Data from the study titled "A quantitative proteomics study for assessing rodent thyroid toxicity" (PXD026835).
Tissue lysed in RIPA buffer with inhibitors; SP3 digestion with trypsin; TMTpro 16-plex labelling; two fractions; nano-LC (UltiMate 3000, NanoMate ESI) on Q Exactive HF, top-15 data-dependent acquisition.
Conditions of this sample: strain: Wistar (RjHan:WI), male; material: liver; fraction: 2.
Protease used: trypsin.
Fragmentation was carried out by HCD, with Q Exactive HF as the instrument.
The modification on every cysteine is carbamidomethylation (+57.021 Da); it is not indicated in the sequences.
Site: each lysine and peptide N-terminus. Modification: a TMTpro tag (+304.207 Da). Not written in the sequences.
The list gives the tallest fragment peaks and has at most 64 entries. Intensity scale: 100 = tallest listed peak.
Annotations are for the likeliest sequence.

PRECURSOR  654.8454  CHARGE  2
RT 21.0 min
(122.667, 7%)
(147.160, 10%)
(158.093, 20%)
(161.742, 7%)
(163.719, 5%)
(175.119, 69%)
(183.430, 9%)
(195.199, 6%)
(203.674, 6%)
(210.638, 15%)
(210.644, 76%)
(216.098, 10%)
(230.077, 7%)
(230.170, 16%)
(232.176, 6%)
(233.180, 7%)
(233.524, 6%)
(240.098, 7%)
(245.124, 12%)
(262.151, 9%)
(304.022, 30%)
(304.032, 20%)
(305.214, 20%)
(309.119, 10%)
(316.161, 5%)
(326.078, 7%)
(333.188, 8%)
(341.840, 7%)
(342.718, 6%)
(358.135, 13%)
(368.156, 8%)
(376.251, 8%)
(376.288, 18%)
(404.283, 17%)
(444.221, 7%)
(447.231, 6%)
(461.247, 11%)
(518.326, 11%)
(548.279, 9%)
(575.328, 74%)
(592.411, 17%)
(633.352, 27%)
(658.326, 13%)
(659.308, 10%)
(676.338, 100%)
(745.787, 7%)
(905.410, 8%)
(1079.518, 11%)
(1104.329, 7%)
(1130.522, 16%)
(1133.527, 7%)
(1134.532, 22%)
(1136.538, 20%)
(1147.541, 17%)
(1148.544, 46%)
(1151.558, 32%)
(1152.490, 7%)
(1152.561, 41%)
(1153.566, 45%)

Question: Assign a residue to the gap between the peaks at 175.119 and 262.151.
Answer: The step is 87.032; serine (S) has residue mass 87.032 and matches it.

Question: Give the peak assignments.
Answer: 175.119 [y1] | 262.151 [y2] | 333.188 [y3] | 461.247 [y4] | 548.279 [y5] | 676.338 [y6] | 905.410 [y8] | 404.283 [b1] | 518.326 [b2] | 633.352 [b3] | 158.093 [y1-NH3] | 245.124 [y2-NH3] | 316.161 [y3-NH3] | 444.221 [y4-NH3] | 658.326 [y6-H2O] | 659.308 [y6-NH3] | 376.288 [a1] | 358.135 [int. NDQ] | 305.214 [intact tag]

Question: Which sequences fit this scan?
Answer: VNDQSQASR
Chance of being right: 99%

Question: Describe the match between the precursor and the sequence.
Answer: m/z (calc) = 654.8450; error = +0.6 ppm.

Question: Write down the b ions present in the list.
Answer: b1, b2 and b3.